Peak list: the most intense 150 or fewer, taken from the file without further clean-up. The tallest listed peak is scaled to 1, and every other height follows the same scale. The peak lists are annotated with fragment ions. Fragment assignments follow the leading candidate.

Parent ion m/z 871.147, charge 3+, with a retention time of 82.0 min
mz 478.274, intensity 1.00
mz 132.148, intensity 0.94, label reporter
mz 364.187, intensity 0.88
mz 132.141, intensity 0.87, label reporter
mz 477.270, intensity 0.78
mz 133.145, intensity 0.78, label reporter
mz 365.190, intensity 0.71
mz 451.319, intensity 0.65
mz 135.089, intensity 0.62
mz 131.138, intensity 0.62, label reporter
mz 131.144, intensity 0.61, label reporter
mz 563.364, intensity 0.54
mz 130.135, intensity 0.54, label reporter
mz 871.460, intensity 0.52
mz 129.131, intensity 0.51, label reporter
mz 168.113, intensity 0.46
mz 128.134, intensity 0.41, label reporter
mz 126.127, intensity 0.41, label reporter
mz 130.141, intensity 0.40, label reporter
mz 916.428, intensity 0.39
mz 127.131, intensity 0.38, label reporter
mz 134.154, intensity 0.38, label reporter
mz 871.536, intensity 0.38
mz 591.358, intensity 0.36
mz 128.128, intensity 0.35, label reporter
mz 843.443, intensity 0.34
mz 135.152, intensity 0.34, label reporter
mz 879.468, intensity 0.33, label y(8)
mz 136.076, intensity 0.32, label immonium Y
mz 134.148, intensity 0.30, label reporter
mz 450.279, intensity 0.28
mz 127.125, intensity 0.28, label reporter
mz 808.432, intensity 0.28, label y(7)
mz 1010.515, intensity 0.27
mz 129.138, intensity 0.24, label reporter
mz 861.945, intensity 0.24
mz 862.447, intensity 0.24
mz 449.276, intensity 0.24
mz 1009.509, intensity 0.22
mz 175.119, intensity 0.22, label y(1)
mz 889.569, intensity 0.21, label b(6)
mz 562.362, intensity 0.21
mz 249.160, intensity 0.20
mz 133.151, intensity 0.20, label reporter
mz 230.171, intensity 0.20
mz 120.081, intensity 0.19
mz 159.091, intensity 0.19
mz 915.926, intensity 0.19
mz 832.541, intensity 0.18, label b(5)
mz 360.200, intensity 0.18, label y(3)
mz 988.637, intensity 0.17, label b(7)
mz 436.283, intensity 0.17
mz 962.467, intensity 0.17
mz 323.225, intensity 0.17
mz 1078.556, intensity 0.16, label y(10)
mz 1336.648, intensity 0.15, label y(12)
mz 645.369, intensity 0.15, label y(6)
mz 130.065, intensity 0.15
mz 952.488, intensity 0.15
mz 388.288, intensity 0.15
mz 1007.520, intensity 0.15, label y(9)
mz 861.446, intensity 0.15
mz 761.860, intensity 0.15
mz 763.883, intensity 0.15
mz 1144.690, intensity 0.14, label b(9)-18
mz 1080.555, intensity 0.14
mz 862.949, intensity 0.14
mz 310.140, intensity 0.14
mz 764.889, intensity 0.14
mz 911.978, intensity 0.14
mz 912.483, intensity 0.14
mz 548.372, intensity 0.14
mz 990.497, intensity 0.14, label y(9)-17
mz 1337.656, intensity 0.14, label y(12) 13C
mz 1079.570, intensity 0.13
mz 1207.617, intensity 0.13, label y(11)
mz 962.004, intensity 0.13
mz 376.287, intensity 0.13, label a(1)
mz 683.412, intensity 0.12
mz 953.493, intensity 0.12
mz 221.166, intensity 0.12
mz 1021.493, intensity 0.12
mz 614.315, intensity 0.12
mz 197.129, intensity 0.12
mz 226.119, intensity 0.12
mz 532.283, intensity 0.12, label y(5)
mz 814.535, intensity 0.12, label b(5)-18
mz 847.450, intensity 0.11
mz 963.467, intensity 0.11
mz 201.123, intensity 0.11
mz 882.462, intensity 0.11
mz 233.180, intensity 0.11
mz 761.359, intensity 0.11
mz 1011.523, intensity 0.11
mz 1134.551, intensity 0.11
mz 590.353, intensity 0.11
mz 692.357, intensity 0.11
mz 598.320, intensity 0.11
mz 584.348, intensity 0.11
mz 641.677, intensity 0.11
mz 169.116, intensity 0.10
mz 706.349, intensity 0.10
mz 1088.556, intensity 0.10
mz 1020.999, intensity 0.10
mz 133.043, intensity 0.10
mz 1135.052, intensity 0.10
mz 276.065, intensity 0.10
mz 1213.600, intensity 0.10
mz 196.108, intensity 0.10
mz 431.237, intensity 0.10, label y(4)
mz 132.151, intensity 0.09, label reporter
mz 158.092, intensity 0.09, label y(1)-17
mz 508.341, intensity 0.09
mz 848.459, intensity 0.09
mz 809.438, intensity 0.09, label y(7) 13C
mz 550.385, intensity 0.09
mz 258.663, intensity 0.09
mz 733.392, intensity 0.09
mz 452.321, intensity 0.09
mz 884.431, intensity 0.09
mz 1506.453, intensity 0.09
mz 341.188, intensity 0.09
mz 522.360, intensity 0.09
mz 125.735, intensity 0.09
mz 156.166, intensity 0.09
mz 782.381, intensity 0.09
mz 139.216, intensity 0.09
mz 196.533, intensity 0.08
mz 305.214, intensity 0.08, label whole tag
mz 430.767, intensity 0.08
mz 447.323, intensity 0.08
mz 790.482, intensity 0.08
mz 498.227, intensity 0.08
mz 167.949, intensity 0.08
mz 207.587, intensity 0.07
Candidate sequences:
  (tmtpro)-VLTLTGVSSLEEAQAYLTAGQR (99%)
PTMs: a TMTpro tag on the N-terminus; Chemical formula: C108[13C]7H192N28[15N]2O38; Calculated monoisotopic mass: 2610.4189 Da; Neutral mass: 2610.419 Da; Peptide ends: one end was not made by the enzyme; Stretches of unproven order: V1-T5, S8-L10, G20-Q21

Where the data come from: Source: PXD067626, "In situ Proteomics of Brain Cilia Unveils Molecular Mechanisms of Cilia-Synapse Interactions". Organism: Mus musculus. Sample details: extract: streptavidin-enriched biotinylated proteins; fraction: fraction 9. Protein cleavage by trypsin. Spectra were acquired by HCD fragmentation.